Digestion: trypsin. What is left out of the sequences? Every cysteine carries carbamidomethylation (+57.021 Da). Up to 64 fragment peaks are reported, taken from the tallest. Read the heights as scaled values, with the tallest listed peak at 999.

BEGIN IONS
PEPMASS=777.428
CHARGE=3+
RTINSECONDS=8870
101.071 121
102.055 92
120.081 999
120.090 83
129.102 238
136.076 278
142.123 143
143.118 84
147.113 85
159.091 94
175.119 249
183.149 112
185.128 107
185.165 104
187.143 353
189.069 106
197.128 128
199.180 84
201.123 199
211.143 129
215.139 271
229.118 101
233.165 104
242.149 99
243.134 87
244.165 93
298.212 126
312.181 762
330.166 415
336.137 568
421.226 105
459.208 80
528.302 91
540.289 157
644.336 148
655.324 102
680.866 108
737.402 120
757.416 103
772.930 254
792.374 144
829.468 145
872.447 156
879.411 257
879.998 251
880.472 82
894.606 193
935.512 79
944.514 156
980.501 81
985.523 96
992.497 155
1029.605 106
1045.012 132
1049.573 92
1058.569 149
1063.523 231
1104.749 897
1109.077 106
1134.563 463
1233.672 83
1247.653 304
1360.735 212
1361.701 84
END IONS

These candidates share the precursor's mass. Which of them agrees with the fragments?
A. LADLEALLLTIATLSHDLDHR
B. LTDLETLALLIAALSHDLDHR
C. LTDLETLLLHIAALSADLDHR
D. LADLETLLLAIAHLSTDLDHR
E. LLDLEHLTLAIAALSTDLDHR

Option B, LTDLETLALLIAALSHDLDHR.

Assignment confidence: 99%
Fragment ions:
- 102.055: E immonium
- 175.119: y(1)
- 185.128: int(LA)
- 187.143: a(2)
- 197.128: b(2)-18
- 201.123: int(LS)
- 215.139: b(2)
- 229.118: int(DL)
- 243.134: int(LE)
- 298.212: int(LAL)
- 312.181: y(2)
- 330.166: b(3)
- 459.208: int(TDLE)
- 540.289: y(4)
- 655.324: y(5)
- 680.866: y(12)(2+)
- 737.402: y(13)(2+)
- 772.930: y(14)(2+)
- 792.374: y(6)
- 829.468: y(15)(2+)
- 879.411: y(7)
- 879.998: y(16)(2+)
- 935.512: y(17)-18(2+)
- 944.514: y(17)(2+)
- 992.497: y(8)
- 1049.573: y(19)-18(2+)
- 1058.569: y(19)(2+)
- 1063.523: y(9)
- 1109.077: y(20)(2+)
- 1134.563: y(10)
- 1247.653: y(11)
- 1360.735: y(12)